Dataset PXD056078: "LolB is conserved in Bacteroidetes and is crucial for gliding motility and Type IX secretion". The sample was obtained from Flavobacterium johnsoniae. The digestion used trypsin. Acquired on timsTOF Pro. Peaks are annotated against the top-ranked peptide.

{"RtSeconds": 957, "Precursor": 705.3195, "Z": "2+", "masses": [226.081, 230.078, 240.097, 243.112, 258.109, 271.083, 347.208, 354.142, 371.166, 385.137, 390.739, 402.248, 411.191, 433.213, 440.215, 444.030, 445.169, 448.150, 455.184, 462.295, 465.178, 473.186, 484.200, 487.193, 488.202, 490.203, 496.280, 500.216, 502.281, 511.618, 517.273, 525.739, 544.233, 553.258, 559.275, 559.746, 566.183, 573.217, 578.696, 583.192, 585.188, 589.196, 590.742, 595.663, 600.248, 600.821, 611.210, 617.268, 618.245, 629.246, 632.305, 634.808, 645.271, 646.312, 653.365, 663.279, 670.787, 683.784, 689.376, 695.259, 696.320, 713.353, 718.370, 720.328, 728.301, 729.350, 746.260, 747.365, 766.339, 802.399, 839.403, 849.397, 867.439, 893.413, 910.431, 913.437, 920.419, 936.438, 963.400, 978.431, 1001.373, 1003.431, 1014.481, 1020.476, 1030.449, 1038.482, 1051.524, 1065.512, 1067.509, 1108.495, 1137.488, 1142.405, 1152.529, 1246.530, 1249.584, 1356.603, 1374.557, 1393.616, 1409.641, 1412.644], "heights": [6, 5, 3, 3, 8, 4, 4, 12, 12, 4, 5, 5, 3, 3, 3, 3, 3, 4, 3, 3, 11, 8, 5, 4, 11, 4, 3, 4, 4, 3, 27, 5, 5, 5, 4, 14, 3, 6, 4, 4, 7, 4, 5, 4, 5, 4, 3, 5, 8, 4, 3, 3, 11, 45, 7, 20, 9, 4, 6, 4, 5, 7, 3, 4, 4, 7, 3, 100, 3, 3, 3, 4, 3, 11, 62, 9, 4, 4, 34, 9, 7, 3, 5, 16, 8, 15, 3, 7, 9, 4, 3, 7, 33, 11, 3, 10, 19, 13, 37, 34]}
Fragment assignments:
402.248,y3
517.273,y4
646.312,y5
747.365,y6
910.431,y7
1038.482,y8
1152.529,y9
258.109,b2
500.216,b4
663.279,b5
729.350,y6-18
893.413,y7-17
1020.476,y8-18
240.097,b2-18
354.142,b3-18
645.271,b5-18
696.320,prec-18^2
1409.641,prec
230.078,internal DN
371.166,internal QNQ
Peptide: EQNQYTEDNIR, probability 0.99
PTMs: none
Molecular formula: C57H88N18O24
Matched intensity: 48%
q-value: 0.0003
Measured neutral mass: 1408.624 Da
Specificity: one end was not made by the enzyme
Stretches of unproven order: E1-Q2, N9-R11